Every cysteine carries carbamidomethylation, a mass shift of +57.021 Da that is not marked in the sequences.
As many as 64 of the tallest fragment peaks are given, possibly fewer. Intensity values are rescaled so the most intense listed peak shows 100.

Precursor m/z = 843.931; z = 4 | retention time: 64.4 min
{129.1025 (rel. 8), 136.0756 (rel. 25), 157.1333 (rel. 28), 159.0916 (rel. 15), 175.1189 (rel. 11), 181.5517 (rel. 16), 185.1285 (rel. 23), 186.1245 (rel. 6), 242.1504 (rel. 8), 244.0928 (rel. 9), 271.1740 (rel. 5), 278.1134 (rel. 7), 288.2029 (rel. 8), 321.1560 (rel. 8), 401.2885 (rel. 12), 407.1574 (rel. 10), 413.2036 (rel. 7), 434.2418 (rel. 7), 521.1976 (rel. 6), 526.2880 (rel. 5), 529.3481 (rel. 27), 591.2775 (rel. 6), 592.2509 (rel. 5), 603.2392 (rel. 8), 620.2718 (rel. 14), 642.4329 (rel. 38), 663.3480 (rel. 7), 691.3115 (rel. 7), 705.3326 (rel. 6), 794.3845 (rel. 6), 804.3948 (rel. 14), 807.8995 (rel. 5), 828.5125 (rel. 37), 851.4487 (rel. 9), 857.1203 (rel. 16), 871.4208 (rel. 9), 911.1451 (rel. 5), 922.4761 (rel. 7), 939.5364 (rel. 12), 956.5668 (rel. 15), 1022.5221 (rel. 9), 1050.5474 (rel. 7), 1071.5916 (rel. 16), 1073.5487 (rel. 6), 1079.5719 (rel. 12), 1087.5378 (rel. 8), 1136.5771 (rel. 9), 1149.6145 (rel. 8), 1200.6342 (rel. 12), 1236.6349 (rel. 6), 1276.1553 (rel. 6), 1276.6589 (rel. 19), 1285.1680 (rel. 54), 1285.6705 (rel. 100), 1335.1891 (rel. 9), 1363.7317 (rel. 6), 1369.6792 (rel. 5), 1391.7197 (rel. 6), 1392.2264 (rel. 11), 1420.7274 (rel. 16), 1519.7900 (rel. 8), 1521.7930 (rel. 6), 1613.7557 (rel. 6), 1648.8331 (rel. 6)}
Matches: {"LAGGYENVPTVDIHMKQVGYEDQWLQLLR": 0.99}
Matched intensity: 75%
Protein: Multifunctional procollagen lysine hydroxylase and glycosyltransferase LH3 (PLOD3, O60568)
Residues: 600-628
Species: Homo sapiens
Measured neutral mass: 3371.695 Da
Order taken from the database: L1-A2, G4-E6, T10-V11, D12-I13, H14-Q17, G19-Y20
Ion assignments: 136.0756 = imm. Y, 157.1333 = a2, 159.0916 = imm. W, 175.1189 = y1, 185.1285 = b2, 242.1504 = b3, 244.0928 = int EN, 271.1740 = y2-NH3, 278.1134 = int GGY, 288.2029 = y2, 401.2885 = y3, 407.1574 = int YEN, 413.2036 = int PTVD, 526.2880 = int PTVDI, 529.3481 = y4, 591.2775 = b6, 642.4329 = y5, 663.3480 = int PTVDIH, 705.3326 = b7, 804.3948 = b8, 828.5125 = y6, 857.1203 = y21^3+, 939.5364 = y7-NH3, 956.5668 = y7, 1022.5221 = y16^2+, 1071.5916 = y8, 1136.5771 = y18^2+, 1200.6342 = y9, 1236.6349 = y20^2+, 1276.1553 = y21-H2O^2+, 1276.6589 = y21-NH3^2+, 1285.1680 = y21^2+, 1285.6705 = y21^2+ isotope, 1391.7197 = y23^2+, 1392.2264 = y23^2+ isotope, 1420.7274 = y11, 1519.7900 = y12

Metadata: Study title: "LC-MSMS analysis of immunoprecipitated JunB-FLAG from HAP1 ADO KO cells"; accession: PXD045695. Species of origin: Homo sapiens. Recorded for this sample: strain: HAP1; material: cells; genotype: ADO knockout, transfected with JUNB-FLAG plasmid; health: chronic myelogenous leukemia derived cell line; treatment: non-targeting control siRNA; dose: 25 nM siRNA; medium: IMDM; extract: JUNB-FLAG immunoprecipitation (Flag-Trap), Arg-C digest. Spectra from Orbitrap Eclipse, fragmentation method HCD.